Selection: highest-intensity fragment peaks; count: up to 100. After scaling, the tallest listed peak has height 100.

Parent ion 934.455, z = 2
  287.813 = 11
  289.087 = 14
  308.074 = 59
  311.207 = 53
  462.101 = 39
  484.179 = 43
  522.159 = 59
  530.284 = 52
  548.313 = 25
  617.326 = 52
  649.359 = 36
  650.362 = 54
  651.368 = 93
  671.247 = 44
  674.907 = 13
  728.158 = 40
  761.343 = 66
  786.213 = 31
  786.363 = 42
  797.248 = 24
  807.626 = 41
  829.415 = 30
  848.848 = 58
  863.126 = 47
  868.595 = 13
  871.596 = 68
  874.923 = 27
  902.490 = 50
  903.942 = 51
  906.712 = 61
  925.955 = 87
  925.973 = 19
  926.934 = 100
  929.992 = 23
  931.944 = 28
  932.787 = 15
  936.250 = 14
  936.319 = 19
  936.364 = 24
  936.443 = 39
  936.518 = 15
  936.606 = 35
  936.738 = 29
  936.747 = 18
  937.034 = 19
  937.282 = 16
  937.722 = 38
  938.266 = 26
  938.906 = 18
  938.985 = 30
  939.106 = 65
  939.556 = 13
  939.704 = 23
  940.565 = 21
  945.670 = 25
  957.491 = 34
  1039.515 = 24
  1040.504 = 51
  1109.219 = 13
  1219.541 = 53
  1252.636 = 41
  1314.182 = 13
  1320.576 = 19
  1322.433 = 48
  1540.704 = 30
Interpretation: SIKSNSPDSSTDTSGKRT (prob. 90%)
PTMs: none
Elemental formula: C73H126N24O33
Cleavages seen: 6 of 17
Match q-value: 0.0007
Species: Mus musculus
Residues the ladder does not order: S1-N5, P7-D8, S9-D12, S14-R17
Labelled peaks: 548.313 = y5 | 649.359 = y6 | 1039.515 = y10 | 530.284 = b5 | 617.326 = b6 | 829.415 = b8 | 1219.541 = b12 | 1320.576 = b13 | 874.923 = b17^2+ | 761.343 = y15-H2O^2+ | 311.207 = b3-H2O | 925.955 = parent-NH3^2+

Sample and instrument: The sample derives from Mus musculus. Recorded for this sample: material: liver; extract: endogenous peptide extract. The peptides were analyzed without enzymatic digestion. Instrument of acquisition: timsTOF HT.